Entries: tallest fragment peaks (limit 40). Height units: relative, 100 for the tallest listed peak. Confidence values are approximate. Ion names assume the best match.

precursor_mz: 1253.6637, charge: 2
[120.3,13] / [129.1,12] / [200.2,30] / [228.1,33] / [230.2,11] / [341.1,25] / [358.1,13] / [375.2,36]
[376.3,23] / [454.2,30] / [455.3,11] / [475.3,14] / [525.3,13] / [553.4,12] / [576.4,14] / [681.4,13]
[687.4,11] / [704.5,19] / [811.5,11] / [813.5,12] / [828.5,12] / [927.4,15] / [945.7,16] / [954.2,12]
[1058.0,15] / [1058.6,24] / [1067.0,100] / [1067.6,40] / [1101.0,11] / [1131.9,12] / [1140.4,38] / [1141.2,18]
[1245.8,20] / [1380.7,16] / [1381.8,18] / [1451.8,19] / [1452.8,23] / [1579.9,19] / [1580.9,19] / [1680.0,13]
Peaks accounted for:
376.3 y3 +TKK
475.3 y4 +V
576.4 y5 +T
704.5 y6 +Q
945.7 y8 +QI
1380.7 y11 +C[Carbamidomethyl]FQ
1451.8 y12 +A
1579.9 y13 +Q
1067.0 y18 2+
1140.4 y19 2+ +F
228.1 b2 +NL
375.2 b3 +F
828.5 b7
927.4 b8 +V
129.1 y1-H2O
358.1 b3-NH3
454.2 b4-H2O
811.5 b7-NH3
200.2 a2
687.4 a6
120.3 Imm-F
1580.9 y13 isotope
Match: NLFPENLVQAC[Carbamidomethyl]FQQIQTVTKK, 99%
Modifications: carbamidomethylation on C11; Matched intensity: 63%; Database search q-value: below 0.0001; Protein match: Excitatory amino acid transporter 2 (Slc1a2, P43006); Observed mass: 2505.313 Da

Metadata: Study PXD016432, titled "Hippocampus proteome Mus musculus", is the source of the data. The biological source of the sample is Mus musculus. Cleavage enzyme: trypsin. Mass spectrometer Orbitrap Fusion ETD, fragmentation HCD. Fragment m/z values are accurate only to about 0.5.